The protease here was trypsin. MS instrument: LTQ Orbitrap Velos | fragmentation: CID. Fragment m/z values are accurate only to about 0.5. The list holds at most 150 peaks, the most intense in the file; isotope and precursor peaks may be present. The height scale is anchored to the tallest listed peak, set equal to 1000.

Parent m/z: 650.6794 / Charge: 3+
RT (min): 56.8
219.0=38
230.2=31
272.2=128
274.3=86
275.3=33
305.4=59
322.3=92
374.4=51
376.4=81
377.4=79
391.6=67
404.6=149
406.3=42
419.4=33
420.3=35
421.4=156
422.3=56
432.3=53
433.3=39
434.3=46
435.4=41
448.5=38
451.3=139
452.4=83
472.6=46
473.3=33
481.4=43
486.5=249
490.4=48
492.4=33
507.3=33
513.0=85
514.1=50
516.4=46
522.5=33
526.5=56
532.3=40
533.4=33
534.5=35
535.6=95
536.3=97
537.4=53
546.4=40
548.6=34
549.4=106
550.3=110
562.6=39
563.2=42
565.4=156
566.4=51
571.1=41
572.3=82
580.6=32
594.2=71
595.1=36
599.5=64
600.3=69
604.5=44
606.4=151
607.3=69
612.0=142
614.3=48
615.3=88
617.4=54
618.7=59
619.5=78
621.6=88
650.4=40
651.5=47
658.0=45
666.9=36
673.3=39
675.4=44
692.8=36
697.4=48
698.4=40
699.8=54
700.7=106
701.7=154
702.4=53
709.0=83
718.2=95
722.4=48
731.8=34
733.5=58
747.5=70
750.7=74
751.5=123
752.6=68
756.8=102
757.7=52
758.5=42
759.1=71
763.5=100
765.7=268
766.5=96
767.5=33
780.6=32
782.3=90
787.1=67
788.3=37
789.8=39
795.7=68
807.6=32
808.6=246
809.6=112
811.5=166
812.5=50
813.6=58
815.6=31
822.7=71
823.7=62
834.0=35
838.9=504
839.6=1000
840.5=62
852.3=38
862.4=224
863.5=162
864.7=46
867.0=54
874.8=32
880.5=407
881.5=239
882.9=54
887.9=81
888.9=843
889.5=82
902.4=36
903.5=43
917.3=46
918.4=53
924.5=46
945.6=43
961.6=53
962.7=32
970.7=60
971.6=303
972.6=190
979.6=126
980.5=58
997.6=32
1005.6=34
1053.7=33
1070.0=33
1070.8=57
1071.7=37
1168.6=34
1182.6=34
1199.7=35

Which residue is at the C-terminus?
That is arginine (R).

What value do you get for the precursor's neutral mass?
1949.016 Da, calculated as (m/z − 1.00728) × 3.

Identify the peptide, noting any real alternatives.
[iTRAQ8plex]-FISVGYVDDTQFVR
Confidence: firm, 99%

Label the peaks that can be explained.
274.3: y2; 421.4: y3; 422.3: y3 isotope; 486.5: b6++; 549.4: y4; 565.4: b2; 566.4: b2 isotope; 701.7: b10++; 751.5: b4; 752.6: b4 isotope; 765.7: b11++; 808.6: b5; 809.6: b5 isotope; 838.9: b12++; 862.4: y7-H2O; 880.5: y7; 881.5: y7 isotope; 888.9: b13++; 971.6: b6; 972.6: b6 isotope; 979.6: y8; 980.5: y8 isotope; 1199.7: y10

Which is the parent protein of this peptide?
Class I histocompatibility antigen, Non-RT1.A alpha-1 chain (RT1-Aw2, P15978, Rattus norvegicus), residues 46 to 59; number of other genes with the same peptide: 5.

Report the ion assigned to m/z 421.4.
You are looking at y3 at m/z 421.4, which corresponds to the last 3 residues (FVR), charge 1+.

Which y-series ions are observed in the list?
y2, y3, y4, y7, y8 and y10.

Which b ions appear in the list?
b2, b4, b5, b6, b10, b11, b12 and b13.